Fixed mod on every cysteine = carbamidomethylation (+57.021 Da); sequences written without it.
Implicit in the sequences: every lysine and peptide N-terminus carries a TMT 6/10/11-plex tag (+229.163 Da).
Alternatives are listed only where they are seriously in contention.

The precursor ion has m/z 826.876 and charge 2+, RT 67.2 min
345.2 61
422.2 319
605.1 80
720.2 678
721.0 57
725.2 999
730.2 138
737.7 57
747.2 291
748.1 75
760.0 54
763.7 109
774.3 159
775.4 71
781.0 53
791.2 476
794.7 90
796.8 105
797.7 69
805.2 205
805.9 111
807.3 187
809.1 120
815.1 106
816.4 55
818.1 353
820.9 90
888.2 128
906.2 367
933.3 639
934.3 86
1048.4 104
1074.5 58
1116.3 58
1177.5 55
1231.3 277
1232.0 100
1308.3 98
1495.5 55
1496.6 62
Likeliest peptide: DMEDSVPLDCSR
Match probability: 99%
Mods: only the fixed ones
Chemical formula: C63[13C]4H110N17[15N]O26S2
Theoretical neutral mass: 1651.7385 Da
Share of listed intensity explained: 56%
Backbone bonds with an ion: 8 of 11
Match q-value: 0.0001
Organism: Mus musculus
Peak annotations: 720.2 (b4); 933.3 (y8); 906.2 (b6); 818.1 (p-H2O++); 422.2 (y3); 747.2 (y6); 1231.3 (b9); 807.3 (b5); 730.2 (y6-NH3); 888.2 (b6-H2O); 1048.4 (y9); 1308.3 (y11); 934.3 (y8 M+1); 605.1 (b3); 748.1 (y6 M+1); 345.2 (b1); 1116.3 (b8); 721.0 (b4 M+1); 1177.5 (y10)

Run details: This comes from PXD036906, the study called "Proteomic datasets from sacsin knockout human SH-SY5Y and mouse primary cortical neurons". Biological source: Mus musculus. Proteins were cut into peptides with trypsin. The method of fragmentation was CID. Fragment m/z values are accurate only to about 0.5.